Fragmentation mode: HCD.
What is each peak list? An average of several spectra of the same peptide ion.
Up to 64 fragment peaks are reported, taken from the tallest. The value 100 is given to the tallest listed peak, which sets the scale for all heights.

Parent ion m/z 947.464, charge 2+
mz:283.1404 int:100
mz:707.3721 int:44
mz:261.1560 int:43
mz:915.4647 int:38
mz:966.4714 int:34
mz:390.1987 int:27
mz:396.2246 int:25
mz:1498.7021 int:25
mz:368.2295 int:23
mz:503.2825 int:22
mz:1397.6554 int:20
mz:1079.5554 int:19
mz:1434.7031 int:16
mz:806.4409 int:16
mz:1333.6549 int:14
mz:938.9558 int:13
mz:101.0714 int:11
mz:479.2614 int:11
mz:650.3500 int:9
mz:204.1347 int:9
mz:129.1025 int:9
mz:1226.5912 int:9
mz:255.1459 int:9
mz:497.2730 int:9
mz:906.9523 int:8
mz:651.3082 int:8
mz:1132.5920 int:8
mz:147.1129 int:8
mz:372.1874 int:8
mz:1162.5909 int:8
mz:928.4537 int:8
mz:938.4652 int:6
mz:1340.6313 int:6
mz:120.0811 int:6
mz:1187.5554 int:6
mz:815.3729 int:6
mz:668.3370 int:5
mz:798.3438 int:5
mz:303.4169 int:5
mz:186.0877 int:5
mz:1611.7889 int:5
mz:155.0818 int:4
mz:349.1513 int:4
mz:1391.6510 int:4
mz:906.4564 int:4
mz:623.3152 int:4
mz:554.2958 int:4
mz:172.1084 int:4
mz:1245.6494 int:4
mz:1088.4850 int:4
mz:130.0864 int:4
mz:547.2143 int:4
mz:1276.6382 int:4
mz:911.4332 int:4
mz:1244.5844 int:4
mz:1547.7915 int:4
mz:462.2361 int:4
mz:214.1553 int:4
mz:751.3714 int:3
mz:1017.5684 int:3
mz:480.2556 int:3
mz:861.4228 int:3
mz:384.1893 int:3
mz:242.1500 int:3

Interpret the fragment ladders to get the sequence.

Converting the precursor at m/z 947.464 (2+) to neutral mass gives 1892.913 Da.

With water plus a proton (19.018) as the starting point, the y ladder from the C-terminus reads:
y1 147.1129: +128.0951 = K
y2 204.1347: +57.0218 = G
y3 261.1560: +57.0213 = G
y4 390.1987: +129.0427 = E
y5 503.2825: +113.0838 = L/I
y6 650.3500: +147.0675 = F
y7 707.3721: +57.0221 = G
y8 806.4409: +99.0688 = V
y? 966.4714: +160.0305 = a gap that may be C + G (this step gives no order)
y? 1079.5554: +113.0840 = L/I
y? 1226.5912: +147.0358 = M(+15.99)
y? 1340.6313: +114.0401 = N
y? 1397.6554: +57.0241 = G
y? 1498.7021: +101.0467 = T
y? 1611.7889: +113.0868 = L/I
Interval from the last y ion to the full peptide (MH+): 282.13 = residues not identified by this step

From a start of one proton (1.007), the b ions read from the N-terminal end:
b2 155.0818: +154.0745 = a gap that may be G + P (this step gives no order)
b3 283.1404: +128.0586 = Q
b4 396.2246: +113.0842 = L/I
b5 497.2730: +101.0484 = T
b6 554.2958: +57.0228 = G
b7 668.3370: +114.0412 = N
b8 815.3729: +147.0359 = M(+15.99)
b9 928.4537: +113.0808 = L/I
b? 1088.4850: +160.0313 = a gap that may be C + G (this step gives no order)
b? 1187.5554: +99.0704 = V
b? 1244.5844: +57.0290 = G
b? 1391.6510: +147.0666 = F

These singly charged ions give only part of the sequence: (154.0745 Da)QLTGNM(ox)L(160.0313 Da)VGFLEGGK. Mass does not tell L from I, so L stands for either.

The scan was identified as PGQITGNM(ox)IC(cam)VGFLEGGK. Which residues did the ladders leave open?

PG accounts for the 154.0745 gap (calc. 154.074).
C(cam) accounts for the 160.0313 gap (calc. 160.031).
Peptide mass: 1892.912 Da (calculated).

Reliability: 99%
Annotated peaks: 147.11: y_1, 204.13: y_2, 261.16: y_3, 390.20: y_4, 503.28: y_5, 650.35: y_6, 707.37: y_7, 806.44: y_8, 966.47: y_9, 1079.56: y_10, 1226.59: y_11, 1340.63: y_12, 1397.66: y_13, 1498.70: y_14, 1611.79: y_15, 155.08: b_2, 283.14: b_3, 396.22: b_4, 497.27: b_5, 554.30: b_6, 668.34: b_7, 815.37: b_8, 928.45: b_9, 1088.49: b_10, 1187.56: b_11, 1244.58: b_12, 1391.65: b_13, 129.10: y_1-H2O, 130.09: y_1-NH3, 372.19: y_4-H2O, 1162.59: y_11-CH4SO, 1276.64: y_12-CH4SO, 1333.65: y_13-CH4SO, 1434.70: y_14-CH4SO, 1547.79: y_15-CH4SO, 861.42: y_16-H2O 2+, 479.26: b_5-H2O, 651.31: b_7-NH3, 751.37: b_8-CH4SO, 798.34: b_8-NH3, 911.43: b_9-NH3, 255.15: a_3, 368.23: a_4, 915.46: precursor-CH4SO 2+, 938.47: precursor-H2O 2+, 938.96: precursor-NH3 2+, 186.09: int GQ, 214.16: int QI-CO, 242.15: int QI, 101.07: Q immonium, 120.08: F immonium